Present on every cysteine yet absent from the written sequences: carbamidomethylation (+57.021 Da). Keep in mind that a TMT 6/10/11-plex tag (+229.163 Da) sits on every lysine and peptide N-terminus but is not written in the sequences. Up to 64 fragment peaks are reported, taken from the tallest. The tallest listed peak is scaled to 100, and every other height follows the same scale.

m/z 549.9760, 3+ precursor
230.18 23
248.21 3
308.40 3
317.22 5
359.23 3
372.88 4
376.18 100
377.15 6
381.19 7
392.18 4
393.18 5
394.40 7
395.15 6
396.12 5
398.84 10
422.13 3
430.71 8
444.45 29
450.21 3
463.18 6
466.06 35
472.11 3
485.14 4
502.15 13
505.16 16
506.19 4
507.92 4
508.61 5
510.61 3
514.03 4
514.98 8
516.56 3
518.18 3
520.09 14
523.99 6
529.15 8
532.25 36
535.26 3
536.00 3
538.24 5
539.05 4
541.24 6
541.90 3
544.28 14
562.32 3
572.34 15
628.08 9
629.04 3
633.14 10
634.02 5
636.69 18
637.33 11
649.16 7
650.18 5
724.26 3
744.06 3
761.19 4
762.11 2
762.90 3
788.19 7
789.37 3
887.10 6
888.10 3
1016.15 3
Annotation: y1 at 376.18, y1 M+1 at 377.15, y5(2+) at 430.71, b6(2+) at 444.45, y6-NH3(2+) or y6-H2O(2+) at 502.15, y2 at 505.16, y2 M+1 at 506.19, y6(2+) at 510.61, b3 at 529.15, b8(2+) at 572.34, b4 at 628.08, b4 M+1 at 629.04, y3 at 633.14, b9(2+) at 636.69, y4 at 761.19, y4 M+1 at 762.11, b5 at 788.19, b5 M+1 at 789.37
Possible sequences:
1. DAIVCVQQEK	99%
Monoisotopic mass: 1646.9067 Da
Precursor mass error: -0.3 ppm
Explained intensity: 45%
Protein match: RB1-inducible coiled-coil protein 1 (Rb1cc1, Q9ESK9)
Precursor neutral mass: 1646.906 Da
Residues the ladder does not order: D1-I3

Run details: Sampled organism(s): Mus musculus. Digest: trypsin. MS/MS fragmentation: CID. Fragment tolerance: 0.5 m/z.